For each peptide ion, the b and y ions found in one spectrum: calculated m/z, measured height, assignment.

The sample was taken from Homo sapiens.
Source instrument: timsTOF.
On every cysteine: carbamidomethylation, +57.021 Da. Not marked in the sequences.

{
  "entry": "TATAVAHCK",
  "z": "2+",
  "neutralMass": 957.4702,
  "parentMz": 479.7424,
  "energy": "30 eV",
  "m_z": [274.140, 307.143, 345.177, 444.202, 515.240, 515.282, 614.308, 652.341, 685.345, 786.393, 812.372, 857.430],
  "intensity": [151, 295, 184, 397, 897, 69, 999, 162, 669, 886, 53, 237],
  "ion": ["b3", "y2", "b4", "y3", "y4", "b6", "y5", "b7", "y6", "y7", "b8", "y8"]
}

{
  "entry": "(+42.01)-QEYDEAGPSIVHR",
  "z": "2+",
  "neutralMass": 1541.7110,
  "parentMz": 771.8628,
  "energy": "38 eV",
  "m_z": [312.178, 411.246, 524.330, 611.362, 708.415, 765.437, 778.289, 835.310, 965.516, 1019.395, 1231.548, 1243.607, 1368.607],
  "intensity": [611, 694, 375, 249, 525, 999, 204, 81, 65, 72, 105, 45, 117],
  "ion": ["y2", "y3", "y4", "y5", "y6", "y7", "b6", "b7", "y9", "b9", "b11", "y11", "b12"]
}

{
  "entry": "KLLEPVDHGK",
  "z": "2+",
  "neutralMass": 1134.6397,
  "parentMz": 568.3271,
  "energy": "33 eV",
  "m_z": [242.186, 341.193, 355.270, 456.220, 484.313, 555.289, 652.341, 680.434, 781.384, 795.461, 894.468, 932.520, 989.541, 1007.552],
  "intensity": [196, 166, 198, 151, 280, 102, 999, 138, 176, 149, 493, 81, 198, 272],
  "ion": ["b2", "y3", "b3", "y4", "b4", "y5", "y6", "b6", "y7", "b7", "y8", "b8", "b9", "y9"]
}

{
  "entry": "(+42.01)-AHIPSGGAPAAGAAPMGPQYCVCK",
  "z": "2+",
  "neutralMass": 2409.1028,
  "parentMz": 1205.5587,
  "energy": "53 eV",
  "m_z": [251.114, 364.198, 566.242, 729.306, 733.363, 972.490, 1011.439, 1171.585, 1239.532, 1456.700],
  "intensity": [792, 621, 646, 305, 816, 609, 999, 463, 402, 512],
  "ion": ["b2", "b3", "y4", "y5", "b8", "b11", "y8", "b14", "y10", "b17"]
}

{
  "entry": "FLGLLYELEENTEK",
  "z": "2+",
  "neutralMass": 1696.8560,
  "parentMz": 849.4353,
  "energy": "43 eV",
  "m_z": [318.181, 377.203, 544.349, 620.289, 749.331, 862.415, 991.458, 1154.521, 1267.605],
  "intensity": [519, 999, 336, 384, 703, 623, 711, 591, 168],
  "ion": ["b3", "y3", "b5", "y5", "y6", "y7", "y8", "y9", "y10"]
}

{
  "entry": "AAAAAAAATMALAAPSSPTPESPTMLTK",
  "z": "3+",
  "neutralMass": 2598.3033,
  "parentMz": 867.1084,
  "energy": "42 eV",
  "m_z": [285.156, 356.193, 498.267, 502.260, 644.826, 872.429, 985.514, 1003.513, 1201.613, 1472.730],
  "intensity": [688, 669, 509, 999, 763, 94, 386, 679, 669, 245],
  "ion": ["b4", "b5", "b7", "y9^2", "y12^2", "b11", "b12", "y9", "y11", "y14"]
}

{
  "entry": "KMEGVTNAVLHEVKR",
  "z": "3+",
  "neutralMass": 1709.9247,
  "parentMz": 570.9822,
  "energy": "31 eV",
  "m_z": [303.214, 389.185, 402.282, 476.290, 531.325, 545.275, 583.836, 633.370, 646.323, 661.881, 668.384, 726.402, 760.366, 781.468, 791.922, 831.403, 880.536, 930.471, 951.573, 1065.616, 1166.664],
  "intensity": [357, 307, 348, 460, 319, 228, 398, 282, 199, 999, 522, 365, 365, 398, 394, 456, 253, 203, 124, 216, 340],
  "ion": ["y2", "b3", "y3", "y8^2", "y4", "b5", "y10^2", "y11^2", "b6", "y12^2", "y5", "y13^2", "b7", "y6", "y14^2", "b8", "y7", "b9", "y8", "y9", "y10"]
}

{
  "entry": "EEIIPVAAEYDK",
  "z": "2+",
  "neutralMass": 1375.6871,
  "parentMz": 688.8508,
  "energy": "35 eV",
  "m_z": [259.092, 262.140, 372.177, 425.203, 485.261, 554.246, 582.313, 625.283, 681.382, 696.320, 795.388, 823.456, 892.441, 1005.525, 1118.609],
  "intensity": [275, 81, 273, 46, 182, 135, 21, 130, 58, 121, 81, 84, 999, 155, 61],
  "ion": ["b2", "y2", "b3", "y3", "b4", "y4", "b5", "y5", "b6", "y6", "y7", "b8", "y8", "y9", "y10"]
}

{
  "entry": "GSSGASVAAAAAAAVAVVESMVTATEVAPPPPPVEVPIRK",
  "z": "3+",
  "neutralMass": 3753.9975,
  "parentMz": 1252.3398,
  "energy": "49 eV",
  "m_z": [612.419, 617.289, 663.401, 688.326, 830.400, 1043.512, 1325.794, 1356.754, 1392.272, 1396.831],
  "intensity": [435, 414, 442, 314, 392, 428, 478, 471, 999, 171],
  "ion": ["y5", "b8", "y12^2", "b9", "b11", "b14", "y12", "y26^2", "y27^2", "y13"]
}

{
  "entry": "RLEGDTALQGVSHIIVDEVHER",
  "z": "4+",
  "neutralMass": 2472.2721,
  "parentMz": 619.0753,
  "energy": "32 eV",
  "m_z": [270.648, 304.162, 372.188, 399.235, 441.220, 442.217, 456.257, 521.270, 540.289, 571.283, 614.320, 623.831, 667.347, 669.331, 672.331, 682.849, 716.881, 743.368, 745.392, 784.358, 795.934, 809.421, 845.468, 856.452, 865.963, 883.427, 902.981, 996.511, 1041.532, 1109.595, 1140.601, 1333.686],
  "intensity": [479, 287, 251, 224, 255, 354, 340, 372, 121, 667, 596, 923, 511, 269, 999, 269, 309, 927, 443, 322, 318, 381, 385, 322, 864, 479, 202, 107, 390, 372, 287, 143],
  "ion": ["y4^2", "y2", "b7^2", "b3", "y3", "y7^2", "b4", "b10^2", "y4", "b5", "b12^2", "y10^2", "y11^2", "y5", "b6", "b13^2", "y12^2", "b7", "y13^2", "y6", "b15^2", "y14^2", "b16^2", "b8", "y15^2", "y7", "b17^2", "y8", "b10", "y9", "b11", "y11"]
}